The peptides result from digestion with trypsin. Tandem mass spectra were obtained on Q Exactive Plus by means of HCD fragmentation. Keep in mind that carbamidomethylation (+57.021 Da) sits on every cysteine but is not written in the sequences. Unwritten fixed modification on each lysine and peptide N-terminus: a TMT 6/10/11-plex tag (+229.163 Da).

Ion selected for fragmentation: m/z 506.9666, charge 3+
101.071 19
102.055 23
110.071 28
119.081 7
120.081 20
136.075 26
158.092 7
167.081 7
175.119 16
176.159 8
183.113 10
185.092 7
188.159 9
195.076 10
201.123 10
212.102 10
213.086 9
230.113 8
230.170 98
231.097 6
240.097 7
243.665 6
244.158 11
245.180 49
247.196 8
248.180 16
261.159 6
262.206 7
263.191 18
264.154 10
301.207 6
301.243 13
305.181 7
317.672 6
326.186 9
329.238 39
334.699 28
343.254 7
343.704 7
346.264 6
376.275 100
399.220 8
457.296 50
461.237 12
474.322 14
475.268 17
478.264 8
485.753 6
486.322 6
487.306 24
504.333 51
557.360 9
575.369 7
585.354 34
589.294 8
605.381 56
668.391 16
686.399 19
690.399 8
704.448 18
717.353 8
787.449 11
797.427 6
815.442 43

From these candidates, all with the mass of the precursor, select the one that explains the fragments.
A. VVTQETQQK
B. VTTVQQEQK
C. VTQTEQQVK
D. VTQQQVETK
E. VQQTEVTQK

Answer: E

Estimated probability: 99%
Fragment annotation: 376.275 -> y1; 504.333 -> y2; 605.381 -> y3; 704.448 -> y4; 329.238 -> b1; 457.296 -> b2; 585.354 -> b3; 686.399 -> b4; 815.442 -> b5; 486.322 -> y2-H2O; 487.306 -> y2-NH3; 244.158 -> y2-NH3^2; 668.391 -> b4-H2O; 797.427 -> b5-H2O; 301.243 -> a1; 557.360 -> a3; 787.449 -> a5; 183.113 -> internal-VT-H2O; 201.123 -> internal-VT; 212.102 -> internal-QT-H2O; 213.086 -> internal-TE-H2O; 230.113 -> internal-QT; 231.097 -> internal-TE; 101.071 -> imm. Q; 102.055 -> imm. E; 230.170 -> cleaved tag